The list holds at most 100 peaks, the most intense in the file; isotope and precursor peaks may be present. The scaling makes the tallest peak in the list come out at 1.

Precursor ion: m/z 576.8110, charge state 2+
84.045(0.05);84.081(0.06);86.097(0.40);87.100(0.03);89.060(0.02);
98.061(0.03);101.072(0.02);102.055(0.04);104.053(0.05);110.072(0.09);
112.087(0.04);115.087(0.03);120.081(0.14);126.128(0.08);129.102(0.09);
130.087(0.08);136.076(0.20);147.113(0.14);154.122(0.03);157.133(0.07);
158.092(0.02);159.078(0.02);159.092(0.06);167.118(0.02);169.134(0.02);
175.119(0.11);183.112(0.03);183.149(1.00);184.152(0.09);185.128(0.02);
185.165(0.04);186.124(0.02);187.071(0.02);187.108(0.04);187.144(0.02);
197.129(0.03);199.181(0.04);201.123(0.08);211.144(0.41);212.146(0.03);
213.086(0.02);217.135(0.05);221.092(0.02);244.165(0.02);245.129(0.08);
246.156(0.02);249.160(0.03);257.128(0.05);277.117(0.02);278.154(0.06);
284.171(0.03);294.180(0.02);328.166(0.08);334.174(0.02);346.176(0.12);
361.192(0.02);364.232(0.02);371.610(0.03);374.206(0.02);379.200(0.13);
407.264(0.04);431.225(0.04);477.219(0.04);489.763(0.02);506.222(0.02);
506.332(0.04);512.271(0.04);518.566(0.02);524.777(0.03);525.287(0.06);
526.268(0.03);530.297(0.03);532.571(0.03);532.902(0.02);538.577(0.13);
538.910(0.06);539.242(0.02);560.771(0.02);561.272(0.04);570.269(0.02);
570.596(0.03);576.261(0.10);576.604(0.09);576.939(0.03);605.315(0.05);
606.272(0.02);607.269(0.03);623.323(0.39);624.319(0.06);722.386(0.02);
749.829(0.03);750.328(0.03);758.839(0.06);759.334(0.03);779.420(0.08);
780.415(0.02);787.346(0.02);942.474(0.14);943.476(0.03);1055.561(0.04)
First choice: PLYGVPFTMK - very high
Modifications: none
Formula: C56H85N11O13S
Calculated mass: 1151.6049 Da
Intensity explained: 63%
Bond coverage: 9 of 9
Protein: Amidase domain-containing protein (CELE_Y53F4B.18, Q9NAB7)
Measured neutral mass: 1151.607 Da
Identified fragments: y1 (147.113), y2 (278.154), y3 (379.200), y4 (526.268), y5 (623.323), y6 (722.386), y7 (779.420), y8 (942.474), y9 (1055.561), b2 (211.144), b3 (374.206), b4 (431.225), b5 (530.297), y1-H2O (129.102), y1-NH3 (130.087), y3-H2O (361.192), y5-H2O (605.315), a2 (183.149), int. VP-CO (169.134), int. VP (197.129), int. PF-CO (217.135), int. YG (221.092), int. PF (245.129), int. PFT-H2O (328.166), int. LYG (334.174), int. PFT (346.176), int. PFTM (477.219), immonium K-NH3 (84.081), immonium L/I (86.097), immonium M (104.053), immonium F (120.081), immonium Y (136.076), immonium L/I 13C (87.100), a2 13C (184.152), b2 13C (212.146), y8 13C (943.476)

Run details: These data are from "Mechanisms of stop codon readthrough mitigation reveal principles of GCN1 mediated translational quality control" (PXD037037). The study covers Caenorhabditis elegans and Homo sapiens. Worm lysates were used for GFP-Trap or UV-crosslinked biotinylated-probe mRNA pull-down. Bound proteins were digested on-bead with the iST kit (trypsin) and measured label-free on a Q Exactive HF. Cleavage enzyme: trypsin. The peptide ions were fragmented by HCD; the mass spectrometer was Q Exactive HF.